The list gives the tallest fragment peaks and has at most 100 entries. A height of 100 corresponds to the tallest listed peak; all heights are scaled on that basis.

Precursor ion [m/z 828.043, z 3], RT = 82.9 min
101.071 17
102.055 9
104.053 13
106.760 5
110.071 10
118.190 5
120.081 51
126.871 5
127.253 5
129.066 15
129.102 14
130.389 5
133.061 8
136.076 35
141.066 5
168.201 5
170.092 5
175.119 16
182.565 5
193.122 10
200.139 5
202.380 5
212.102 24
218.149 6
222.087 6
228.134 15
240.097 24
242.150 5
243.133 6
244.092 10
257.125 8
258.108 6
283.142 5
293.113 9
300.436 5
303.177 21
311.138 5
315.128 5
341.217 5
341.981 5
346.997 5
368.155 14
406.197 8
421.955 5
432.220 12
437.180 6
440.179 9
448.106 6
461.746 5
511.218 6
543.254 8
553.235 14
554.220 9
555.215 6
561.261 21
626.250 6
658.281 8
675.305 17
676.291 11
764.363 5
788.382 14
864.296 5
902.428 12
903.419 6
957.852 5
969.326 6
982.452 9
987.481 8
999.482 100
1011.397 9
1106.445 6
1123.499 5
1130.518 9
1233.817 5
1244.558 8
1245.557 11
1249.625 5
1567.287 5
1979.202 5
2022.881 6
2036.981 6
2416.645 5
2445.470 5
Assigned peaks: 101.071 -> immonium Q; 102.055 -> a1; 104.053 -> immonium M; 120.081 -> immonium F; 136.076 -> immonium Y; 175.119 -> y1; 200.139 -> internal-NL-CO; 212.102 -> internal-PN; 228.134 -> internal-NL; 240.097 -> b2-H2O; 243.133 -> internal-EI; 244.092 -> internal-NE; 257.125 -> internal-QQ; 258.108 -> b2; 283.142 -> internal-FY-CO; 293.113 -> internal-YE; 303.177 -> y2; 311.138 -> internal-FY; 368.155 -> b3-H2O; 406.197 -> internal-YEI; 432.220 -> y3; 440.179 -> internal-FYE; 511.218 -> internal-AFYE; 543.254 -> y4-H2O; 553.235 -> b5-H2O; 554.220 -> b5-NH3; 561.261 -> y4; 658.281 -> y5-NH3; 675.305 -> y5; 788.382 -> y6; 902.428 -> y7; 982.452 -> y8-NH3; 999.482 -> y8; 1123.499 -> b9; 1130.518 -> y9; 1245.557 -> y10
Candidate: EQQNAFYEILN[+0.9840]MPNLNEEQR at M+1 (prob. 70%); EQQN[+0.9840]AFYEILN[+0.9840]MPNLNEEQR (prob. 10%)
Protein: Immunoglobulin G-binding protein A (spa, P38507); Location: 161-180; Protein's organism: Staphylococcus aureus; Precursor neutral mass: 2481.107 Da (M+1 peak)

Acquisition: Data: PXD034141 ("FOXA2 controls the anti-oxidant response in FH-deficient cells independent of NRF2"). Organism: Mus musculus. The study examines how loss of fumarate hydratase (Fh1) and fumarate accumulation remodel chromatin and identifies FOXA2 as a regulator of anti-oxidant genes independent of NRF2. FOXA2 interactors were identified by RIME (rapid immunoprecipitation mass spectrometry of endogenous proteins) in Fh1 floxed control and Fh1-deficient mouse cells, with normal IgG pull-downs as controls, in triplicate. Sample details: strain: Fh1fl/fl cell line; material: cells; genotype: wild type (Fh1 floxed); time: 48 hours culture; extract: RIME immunoprecipitation, on-bead tryptic digest. Peptides were produced with trypsin as the protease. The mass spectrometer used was Q Exactive HF, with HCD as the fragmentation method.